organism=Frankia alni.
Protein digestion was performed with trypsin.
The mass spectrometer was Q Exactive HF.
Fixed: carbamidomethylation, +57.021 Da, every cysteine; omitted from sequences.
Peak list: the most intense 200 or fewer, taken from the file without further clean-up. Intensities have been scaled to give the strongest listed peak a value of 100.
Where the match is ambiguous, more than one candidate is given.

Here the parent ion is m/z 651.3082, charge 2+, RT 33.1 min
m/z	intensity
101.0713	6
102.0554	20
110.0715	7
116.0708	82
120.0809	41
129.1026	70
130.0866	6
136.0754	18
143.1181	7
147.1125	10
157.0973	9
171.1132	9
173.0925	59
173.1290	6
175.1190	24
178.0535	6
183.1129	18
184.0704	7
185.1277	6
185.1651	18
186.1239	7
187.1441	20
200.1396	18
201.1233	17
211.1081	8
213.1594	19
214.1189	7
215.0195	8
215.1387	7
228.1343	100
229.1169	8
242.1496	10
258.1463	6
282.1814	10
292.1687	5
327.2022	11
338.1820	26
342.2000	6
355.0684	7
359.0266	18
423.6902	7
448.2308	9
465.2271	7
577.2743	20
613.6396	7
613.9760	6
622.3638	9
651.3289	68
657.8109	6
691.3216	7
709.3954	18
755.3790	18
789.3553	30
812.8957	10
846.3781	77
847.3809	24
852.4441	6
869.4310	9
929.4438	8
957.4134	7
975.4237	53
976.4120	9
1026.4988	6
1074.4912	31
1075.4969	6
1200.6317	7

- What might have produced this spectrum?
  LNVEGPDEAAMR (90%)

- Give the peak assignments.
  b2+ 228.1343 | y8+ 846.3781 | y9+ 975.4237 | y10+ 1074.4912 | y7+ 789.3553 | y1+ 175.1190 | y8+ isotope 847.3809 | imm(E) 102.0554 | y5+ 577.2743 | a2+ 200.1396 | b3+ 327.2022 | y4+ 448.2308 | b2-NH3+ 211.1081 | y9-H2O+ 957.4134 | y8++ 423.6902 | y10+ isotope 1075.4969

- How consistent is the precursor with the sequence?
  m/z (calc) = 651.3114; error = -4.8 ppm.

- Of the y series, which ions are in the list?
  y1, y4, y5, y7, y8, y9 and y10.